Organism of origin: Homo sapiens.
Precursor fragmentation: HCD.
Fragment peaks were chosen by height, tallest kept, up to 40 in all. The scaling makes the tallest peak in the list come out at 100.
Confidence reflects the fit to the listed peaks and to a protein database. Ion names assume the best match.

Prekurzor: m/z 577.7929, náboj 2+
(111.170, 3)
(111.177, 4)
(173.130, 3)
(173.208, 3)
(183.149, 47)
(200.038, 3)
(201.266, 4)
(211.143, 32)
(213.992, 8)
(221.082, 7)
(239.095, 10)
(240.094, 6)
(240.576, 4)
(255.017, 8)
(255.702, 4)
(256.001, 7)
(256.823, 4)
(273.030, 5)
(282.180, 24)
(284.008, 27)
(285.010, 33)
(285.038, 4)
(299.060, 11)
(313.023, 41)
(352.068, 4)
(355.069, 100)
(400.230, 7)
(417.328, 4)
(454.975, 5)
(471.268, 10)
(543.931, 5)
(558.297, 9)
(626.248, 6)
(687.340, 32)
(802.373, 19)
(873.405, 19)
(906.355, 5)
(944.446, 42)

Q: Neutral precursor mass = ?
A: Applying (m/z − 1.00728) × 2 yields 1153.571 Da.

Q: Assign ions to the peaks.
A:
400.23 y3
471.27 y4
558.30 y5
687.34 y6
802.37 y7
873.41 y8
944.45 y9
211.14 b2
282.18 b3
183.15 a2

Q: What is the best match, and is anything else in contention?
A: {"PLAADESAPQR": "99%"}

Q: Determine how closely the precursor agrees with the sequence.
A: Theory gives m/z 577.7937; the error is then -1.3 ppm.